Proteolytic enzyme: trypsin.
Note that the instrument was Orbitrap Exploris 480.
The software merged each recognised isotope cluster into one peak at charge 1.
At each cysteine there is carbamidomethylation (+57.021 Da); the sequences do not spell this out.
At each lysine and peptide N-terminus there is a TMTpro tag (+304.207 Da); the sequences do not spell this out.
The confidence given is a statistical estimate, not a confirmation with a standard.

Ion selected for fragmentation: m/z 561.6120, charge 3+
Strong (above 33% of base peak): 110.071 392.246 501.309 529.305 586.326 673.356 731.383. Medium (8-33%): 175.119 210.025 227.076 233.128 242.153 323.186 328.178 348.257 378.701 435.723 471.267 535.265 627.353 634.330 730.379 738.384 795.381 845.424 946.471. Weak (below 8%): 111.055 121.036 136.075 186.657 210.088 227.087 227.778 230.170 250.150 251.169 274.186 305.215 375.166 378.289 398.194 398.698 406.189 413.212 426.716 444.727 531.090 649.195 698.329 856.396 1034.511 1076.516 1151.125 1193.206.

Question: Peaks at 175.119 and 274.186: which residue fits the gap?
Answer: The residue mass of valine (V) is 99.068, which matches the gap of 99.067.

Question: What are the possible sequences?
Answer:
1) SHGSTNPYNM(ox)VR, 99%

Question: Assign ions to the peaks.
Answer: 731.383: y6-CH4SO, 501.309: a2, 529.305: b2, 586.326: b3, 110.071: imm(H), 673.356: b4, 392.246: b1, 634.330: y5-CH4SO, 795.381: y6, 328.178: b4-H2O++, 175.119: y1, 471.267: y4-CH4SO, 378.701: b5-H2O++, 946.471: y8-CH4SO, 845.424: y7-CH4SO, 435.723: b6-H2O++, 535.265: y4, 698.329: y5, 444.727: b6++, 375.166: int. NPY, 274.186: y2, 398.194: y6++, 136.075: imm(Y), 305.215: tag ion